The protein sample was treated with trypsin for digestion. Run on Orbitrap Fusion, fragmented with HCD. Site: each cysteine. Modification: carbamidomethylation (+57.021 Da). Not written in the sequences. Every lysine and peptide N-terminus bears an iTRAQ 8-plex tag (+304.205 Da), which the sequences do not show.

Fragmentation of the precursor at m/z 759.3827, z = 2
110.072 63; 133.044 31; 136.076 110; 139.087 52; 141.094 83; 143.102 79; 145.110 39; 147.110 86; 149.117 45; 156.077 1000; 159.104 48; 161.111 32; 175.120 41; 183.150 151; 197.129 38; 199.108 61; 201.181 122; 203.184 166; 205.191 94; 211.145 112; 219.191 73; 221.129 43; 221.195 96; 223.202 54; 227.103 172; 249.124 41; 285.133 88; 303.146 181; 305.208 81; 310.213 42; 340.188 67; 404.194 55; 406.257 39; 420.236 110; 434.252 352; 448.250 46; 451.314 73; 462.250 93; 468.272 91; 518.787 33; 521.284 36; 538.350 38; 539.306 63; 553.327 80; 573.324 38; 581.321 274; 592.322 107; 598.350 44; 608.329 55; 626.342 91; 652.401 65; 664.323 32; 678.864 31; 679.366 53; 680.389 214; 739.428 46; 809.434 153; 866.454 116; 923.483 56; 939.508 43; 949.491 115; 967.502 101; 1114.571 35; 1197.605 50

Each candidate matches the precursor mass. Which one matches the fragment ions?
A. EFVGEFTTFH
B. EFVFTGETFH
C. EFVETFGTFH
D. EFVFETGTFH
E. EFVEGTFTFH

Candidate E. Number of matched b and y ions: 8 for A, 7 for B, 8 for C, 7 for D and 10 for E.

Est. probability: 0.99
Labelled peaks: 110.072: immonium H, 156.077: y1, 221.129: internal-TF-CO, 249.124: internal-TF, 285.133: y2-H2O, 303.146: y2, 404.194: y3, 406.257: a1, 434.252: b1, 553.327: a2, 581.321: b2, 652.401: a3, 680.389: b3, 809.434: b4, 866.454: b5, 939.508: a6, 949.491: b6-H2O, 967.502: b6, 1114.571: b7, 1197.605: b8-H2O